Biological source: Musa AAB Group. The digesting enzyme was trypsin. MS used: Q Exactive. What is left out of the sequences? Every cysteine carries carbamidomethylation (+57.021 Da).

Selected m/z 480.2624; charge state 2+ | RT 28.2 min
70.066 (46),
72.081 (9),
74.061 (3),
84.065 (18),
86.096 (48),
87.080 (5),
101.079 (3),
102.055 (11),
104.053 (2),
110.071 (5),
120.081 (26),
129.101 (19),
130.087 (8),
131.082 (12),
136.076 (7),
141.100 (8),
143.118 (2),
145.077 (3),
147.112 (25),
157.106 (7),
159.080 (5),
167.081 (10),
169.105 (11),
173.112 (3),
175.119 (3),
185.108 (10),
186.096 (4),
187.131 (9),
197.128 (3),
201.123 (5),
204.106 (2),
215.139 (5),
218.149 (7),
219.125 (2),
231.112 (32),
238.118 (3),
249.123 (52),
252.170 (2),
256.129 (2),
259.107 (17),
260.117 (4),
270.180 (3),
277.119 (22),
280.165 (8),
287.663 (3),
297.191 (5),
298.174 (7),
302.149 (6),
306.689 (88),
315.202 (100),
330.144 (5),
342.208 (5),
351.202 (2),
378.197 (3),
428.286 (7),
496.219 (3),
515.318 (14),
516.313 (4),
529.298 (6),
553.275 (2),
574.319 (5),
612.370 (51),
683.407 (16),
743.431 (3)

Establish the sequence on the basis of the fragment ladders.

The precursor at m/z 480.2624 with charge 2+ has a neutral mass of 958.510 Da.

Reading from the C-terminal end, the y series starts at water plus a proton (19.018):
y1 147.112: +128.094 = K
y2 218.149: +71.037 = A
y3 315.202: +97.053 = P
y4 428.286: +113.084 = L/I
y5 515.318: +87.032 = S
y6 612.370: +97.052 = P
y7 683.407: +71.037 = A
Spacing between the final y ion and MH+: 276.11 = a gap that may be E + F (this step gives no order)

Reading, N- to C-terminus: (276.11 Da)APSLPAK (unresolved stretches are given as masses). Leu and Ile weigh the same, so both are written L.

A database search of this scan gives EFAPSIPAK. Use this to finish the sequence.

276.11 = EF (calculated 276.111)
The whole peptide comes to 958.512 Da, against 958.510 measured.

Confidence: confident, 99%
Annotation: imm. P (70.066); imm. L/I (86.096); a1 (102.055); imm. F (120.081); y1-H2O (129.101); y1-NH3 (130.087); y1 (147.112); y2-NH3 (201.123); y2 (218.149); int(APS-H2O) (238.118); a2 (249.123); int(APS) (256.129); b2-H2O (259.107); b2 (277.119); y3-H2O (297.191); y3-NH3 (298.174); y6++ (306.689); y3 (315.202); b3-H2O (330.144); y7++ (342.208); y4 (428.286); y5 (515.318); y6 (612.370); y7 (683.407)